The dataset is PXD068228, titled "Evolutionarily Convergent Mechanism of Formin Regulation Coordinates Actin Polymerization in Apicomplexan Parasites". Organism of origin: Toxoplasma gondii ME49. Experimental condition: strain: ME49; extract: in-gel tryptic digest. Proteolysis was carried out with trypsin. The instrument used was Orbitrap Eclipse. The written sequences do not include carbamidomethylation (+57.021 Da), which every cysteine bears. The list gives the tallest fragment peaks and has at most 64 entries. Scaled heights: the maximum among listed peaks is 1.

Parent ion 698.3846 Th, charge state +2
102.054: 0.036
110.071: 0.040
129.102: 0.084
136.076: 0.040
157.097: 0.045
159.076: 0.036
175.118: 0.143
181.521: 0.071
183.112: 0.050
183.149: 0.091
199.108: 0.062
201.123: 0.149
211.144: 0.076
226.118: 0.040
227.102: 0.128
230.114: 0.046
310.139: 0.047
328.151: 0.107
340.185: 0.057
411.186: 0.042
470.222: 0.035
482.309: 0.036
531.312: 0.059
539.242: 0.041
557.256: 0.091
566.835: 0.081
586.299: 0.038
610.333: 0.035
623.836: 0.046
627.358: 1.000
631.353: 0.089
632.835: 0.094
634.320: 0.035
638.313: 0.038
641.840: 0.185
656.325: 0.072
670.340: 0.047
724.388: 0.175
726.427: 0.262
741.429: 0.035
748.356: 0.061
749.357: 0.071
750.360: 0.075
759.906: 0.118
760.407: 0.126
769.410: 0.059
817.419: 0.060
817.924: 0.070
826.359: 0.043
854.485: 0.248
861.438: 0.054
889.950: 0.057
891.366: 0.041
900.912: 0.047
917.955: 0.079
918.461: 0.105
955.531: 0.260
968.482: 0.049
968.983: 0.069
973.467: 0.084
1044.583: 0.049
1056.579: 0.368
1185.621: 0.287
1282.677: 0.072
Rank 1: LPETTQVPGQAVR - 99%
Modifications: none; Molecular formula: C60H102N18O20; Precursor error: +2.1 ppm; Intensity explained: 60%; Backbone bonds with an ion: 8 of 12; Source protein: Helicase associated domain (Ha2) protein (TGME49_318440, A0A125YMN8); Location: 168-180; Taxon: Toxoplasma gondii; Order not fixed by the main ion series: P8-V12
Ions assigned:
immonium E	102.054
y_1	175.118
a_2	183.149
internal-PE-28	199.108
b_2	211.144
internal-PE	227.102
internal-TQ	230.114
internal-PET-18	310.139
internal-PET	328.151
b_3	340.185
internal-PETTQ	557.256
y_6-17	610.333
y_6	627.358
y_12-18^2	632.835
y_12^2	641.840
internal-PETTQV	656.325
b_6	670.340
y_7	726.427
b_7	769.410
y_8	854.485
y_9	955.531
y_10	1056.579
y_11	1185.621
y_12	1282.677